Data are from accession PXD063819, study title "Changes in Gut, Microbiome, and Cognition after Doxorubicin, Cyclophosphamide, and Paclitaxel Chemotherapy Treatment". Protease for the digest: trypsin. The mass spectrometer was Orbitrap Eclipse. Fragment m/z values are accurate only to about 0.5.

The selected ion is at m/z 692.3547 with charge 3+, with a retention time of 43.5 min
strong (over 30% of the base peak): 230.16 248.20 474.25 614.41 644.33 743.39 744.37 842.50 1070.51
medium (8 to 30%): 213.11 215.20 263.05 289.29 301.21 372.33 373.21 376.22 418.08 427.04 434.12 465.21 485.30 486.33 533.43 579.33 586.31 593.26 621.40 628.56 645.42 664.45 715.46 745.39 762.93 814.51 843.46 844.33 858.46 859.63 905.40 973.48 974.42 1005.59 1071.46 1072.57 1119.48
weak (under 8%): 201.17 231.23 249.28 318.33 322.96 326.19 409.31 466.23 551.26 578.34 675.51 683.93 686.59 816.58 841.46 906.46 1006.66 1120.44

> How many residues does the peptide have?
Length: 16 residues.

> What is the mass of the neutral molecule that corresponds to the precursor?
Neutral mass: 2074.042 Da; formula: (m/z − 1.00728) × 3.

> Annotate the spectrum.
{"289.29": "y2", "301.21": "b1", "322.96": "y5^2", "372.33": "b2", "485.30": "b3", "614.41": "b4", "644.33": "y5", "645.42": "y5 iso1", "686.59": "precursor-H2O^3", "715.46": "a5", "743.39": "b5", "744.37": "b5 iso1", "745.39": "y6", "814.51": "a6", "841.46": "y7-NH3", "842.50": "b6", "858.46": "y7", "973.48": "y8", "1005.59": "b7", "1006.66": "b7 iso1", "1070.51": "y9"}

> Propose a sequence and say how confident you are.
(+229.16)-AALEEVYPDLTPEENR, high, 99%